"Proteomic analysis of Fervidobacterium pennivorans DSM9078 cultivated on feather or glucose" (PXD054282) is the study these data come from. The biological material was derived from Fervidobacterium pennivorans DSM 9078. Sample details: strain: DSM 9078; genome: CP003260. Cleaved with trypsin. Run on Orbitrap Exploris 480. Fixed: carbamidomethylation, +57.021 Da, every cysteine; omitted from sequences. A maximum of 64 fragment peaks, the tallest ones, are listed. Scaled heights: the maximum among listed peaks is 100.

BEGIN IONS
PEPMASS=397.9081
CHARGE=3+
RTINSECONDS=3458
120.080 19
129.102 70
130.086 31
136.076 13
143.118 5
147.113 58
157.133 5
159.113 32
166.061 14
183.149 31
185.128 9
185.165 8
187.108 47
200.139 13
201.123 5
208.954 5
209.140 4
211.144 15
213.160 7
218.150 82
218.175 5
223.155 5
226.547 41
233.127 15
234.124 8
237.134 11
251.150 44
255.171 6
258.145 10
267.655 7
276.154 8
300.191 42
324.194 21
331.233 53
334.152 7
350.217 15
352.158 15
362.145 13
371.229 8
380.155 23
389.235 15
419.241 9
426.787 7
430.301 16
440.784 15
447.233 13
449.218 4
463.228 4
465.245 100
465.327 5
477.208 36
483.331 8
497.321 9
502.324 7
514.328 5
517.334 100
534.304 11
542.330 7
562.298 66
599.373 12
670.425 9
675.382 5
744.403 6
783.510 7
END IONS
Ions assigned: 147.113 [y1] | 218.150 [y2] | 331.233 [y3] | 430.301 [y4] | 517.334 [y5] | 251.150 [b2] | 350.217 [b3] | 465.245 [b4] | 233.127 [b4^2+] | 562.298 [b5] | 675.382 [b6] | 129.102 [y1-H2O] | 130.086 [y1-NH3] | 200.139 [y2-H2O] | 201.123 [y2-NH3] | 447.233 [b4-H2O] | 744.403 [b7-H2O] | 223.155 [a2] | 534.304 [a5] | 157.133 [int. IA-CO] | 159.113 [int. SV-CO] | 183.149 [int. PI-CO] | 185.128 [int. IA] | 185.165 [int. VI-CO] | 187.108 [int. SV] | 209.140 [int. HV-CO] | 211.144 [int. PI] | 213.160 [int. VI] | 237.134 [int. HV] | 300.191 [int. ISV] | 352.158 [int. HVD] | 371.229 [int. SVIA]
Candidates:
1) LHVDPISVIAK [99%]
Mods: none | Calculated mass: 1190.7023 Da | Share of listed intensity explained: 72% | Bonds covered: 9 of 10 | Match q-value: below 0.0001 | Protein: Thiamine thiazole synthase (thi4, H9UB76) | Position in protein: 150-160 | Species: Fervidobacterium pennivorans | Neutral mass: 1190.702 Da